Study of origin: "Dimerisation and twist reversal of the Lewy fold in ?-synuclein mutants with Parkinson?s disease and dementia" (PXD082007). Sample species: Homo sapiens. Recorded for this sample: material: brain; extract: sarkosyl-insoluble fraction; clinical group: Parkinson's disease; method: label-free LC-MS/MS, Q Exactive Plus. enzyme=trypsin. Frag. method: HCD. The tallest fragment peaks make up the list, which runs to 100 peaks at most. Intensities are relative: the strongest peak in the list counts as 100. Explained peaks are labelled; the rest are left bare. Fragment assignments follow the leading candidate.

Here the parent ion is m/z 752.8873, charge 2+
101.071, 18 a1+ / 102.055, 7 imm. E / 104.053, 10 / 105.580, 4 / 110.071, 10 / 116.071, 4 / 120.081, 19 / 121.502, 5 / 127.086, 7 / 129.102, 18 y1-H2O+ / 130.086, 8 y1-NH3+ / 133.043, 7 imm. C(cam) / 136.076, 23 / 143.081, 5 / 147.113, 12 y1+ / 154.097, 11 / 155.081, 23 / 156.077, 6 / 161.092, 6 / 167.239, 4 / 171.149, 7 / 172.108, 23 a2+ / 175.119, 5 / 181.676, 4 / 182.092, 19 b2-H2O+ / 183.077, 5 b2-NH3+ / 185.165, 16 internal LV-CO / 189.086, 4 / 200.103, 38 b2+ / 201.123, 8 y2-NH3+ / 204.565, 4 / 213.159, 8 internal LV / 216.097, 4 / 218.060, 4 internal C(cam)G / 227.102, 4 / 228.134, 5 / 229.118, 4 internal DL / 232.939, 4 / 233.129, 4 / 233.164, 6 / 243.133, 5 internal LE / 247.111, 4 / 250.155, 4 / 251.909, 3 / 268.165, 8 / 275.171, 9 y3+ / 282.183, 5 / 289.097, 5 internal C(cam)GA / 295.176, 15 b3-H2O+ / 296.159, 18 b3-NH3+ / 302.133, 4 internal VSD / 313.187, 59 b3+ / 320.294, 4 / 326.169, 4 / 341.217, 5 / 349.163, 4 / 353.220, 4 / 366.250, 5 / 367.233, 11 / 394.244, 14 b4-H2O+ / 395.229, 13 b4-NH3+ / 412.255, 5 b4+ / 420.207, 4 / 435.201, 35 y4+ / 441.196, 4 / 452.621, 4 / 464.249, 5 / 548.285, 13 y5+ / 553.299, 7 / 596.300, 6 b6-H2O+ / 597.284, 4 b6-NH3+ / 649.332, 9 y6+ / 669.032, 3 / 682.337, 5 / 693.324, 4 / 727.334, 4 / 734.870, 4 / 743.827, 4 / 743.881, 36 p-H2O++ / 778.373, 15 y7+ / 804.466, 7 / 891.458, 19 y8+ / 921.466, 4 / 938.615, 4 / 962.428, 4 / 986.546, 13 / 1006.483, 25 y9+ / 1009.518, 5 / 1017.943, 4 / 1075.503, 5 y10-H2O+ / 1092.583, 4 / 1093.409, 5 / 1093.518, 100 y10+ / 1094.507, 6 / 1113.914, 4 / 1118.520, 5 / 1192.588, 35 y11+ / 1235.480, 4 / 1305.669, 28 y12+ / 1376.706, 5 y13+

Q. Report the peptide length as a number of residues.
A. It has 14 residues.

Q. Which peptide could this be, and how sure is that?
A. QALVSDLETIC(cam)GAK, near certain, 99%

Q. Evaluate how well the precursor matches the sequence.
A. Calculated m/z: 752.8874; error: -0.2 ppm.

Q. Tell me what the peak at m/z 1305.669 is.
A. m/z 1305.669, ion y12+, the last 12 residues (LVSDLETICGAK), charge 1+.

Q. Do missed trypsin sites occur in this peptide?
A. No site was missed.